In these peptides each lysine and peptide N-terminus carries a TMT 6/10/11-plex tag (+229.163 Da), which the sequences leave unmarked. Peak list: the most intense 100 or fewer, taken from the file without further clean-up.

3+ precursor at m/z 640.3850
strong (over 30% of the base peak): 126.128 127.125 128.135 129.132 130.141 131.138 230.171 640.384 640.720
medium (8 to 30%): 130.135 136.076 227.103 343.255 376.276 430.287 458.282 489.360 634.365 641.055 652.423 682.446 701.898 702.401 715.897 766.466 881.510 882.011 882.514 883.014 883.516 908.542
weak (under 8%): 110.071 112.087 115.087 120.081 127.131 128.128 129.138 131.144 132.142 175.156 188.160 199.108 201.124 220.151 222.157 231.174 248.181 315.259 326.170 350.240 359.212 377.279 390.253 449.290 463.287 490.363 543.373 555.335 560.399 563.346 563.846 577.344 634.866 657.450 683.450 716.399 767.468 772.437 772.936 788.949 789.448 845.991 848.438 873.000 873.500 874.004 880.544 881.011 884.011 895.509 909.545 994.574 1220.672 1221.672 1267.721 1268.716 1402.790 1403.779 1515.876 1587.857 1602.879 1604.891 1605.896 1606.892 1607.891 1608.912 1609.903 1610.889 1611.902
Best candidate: ISLRPEVENYLK, 99%
Mass error: +2.0 ppm
Matched intensity: 79%
Bond coverage: 10 of 11
Protein match: tRNA (cytosine(72)-C(5))-methyltransferase NSUN6 (NSUN6, Q8TEA1)
Protein's organism: Homo sapiens
Precursor neutral mass: 1918.133 Da
Marked peaks:
m/z 112.087: imm(R-NH3)
m/z 126.128: reporter ion
m/z 127.125: reporter ion
m/z 127.131: reporter ion
m/z 128.128: reporter ion
m/z 128.135: reporter ion
m/z 129.132: reporter ion
m/z 129.138: reporter ion
m/z 130.135: reporter ion
m/z 130.141: reporter ion
m/z 131.138: reporter ion
m/z 131.144: reporter ion
m/z 132.142: reporter ion iso1
m/z 136.076: imm(Y)
m/z 199.108: PE-CO internal
m/z 201.124: SL internal
m/z 227.103: PE internal
m/z 230.171: tag ion
m/z 231.174: tag ion iso1
m/z 315.259: a1
m/z 326.170: PEV internal
m/z 343.255: b1
m/z 350.240: b4++
m/z 376.276: y1
m/z 377.279: y1 iso1
m/z 390.253: b5-NH3++
m/z 430.287: b2
m/z 463.287: b6++
m/z 489.360: y2
m/z 490.363: y2 iso1
m/z 543.373: b3
m/z 577.344: b8++
m/z 634.365: b9++
m/z 634.866: b9++ iso1
m/z 640.384: precursor+++
m/z 640.720: precursor+++ iso1
m/z 641.055: precursor+++ iso2
m/z 652.423: y3
m/z 682.446: b4-NH3
m/z 683.450: b4-NH3 iso1
m/z 715.897: b10++
m/z 716.399: b10++ iso1
m/z 766.466: y4
m/z 767.468: y4 iso1
m/z 772.437: b11++
m/z 772.936: b11++ iso1
m/z 788.949: y11++
m/z 789.448: y11++ iso1
m/z 895.509: y5
m/z 908.542: b6-NH3
m/z 909.545: b6-NH3 iso1
m/z 994.574: y6
m/z 1220.672: y8
m/z 1221.672: y8 iso1
m/z 1267.721: b9
m/z 1268.716: b9 iso1

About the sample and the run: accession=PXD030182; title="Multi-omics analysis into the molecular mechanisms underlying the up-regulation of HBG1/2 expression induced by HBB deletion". The sample was sourced from Homo sapiens. FASP trypsin digestion, 6-plex TMT labelling, HPLC peptide fractionation, TiO2 phosphopeptide enrichment; nano-LC (EASY-nLC 1000) C18 gradient with formic acid/acetonitrile, Orbitrap Exploris 480, DDA top-15 HCD. The sample: strain: HUDEP2; material: cells; mixed conditions: wild type and HBB knockout. Protease used: trypsin. Fragmentation was done with HCD.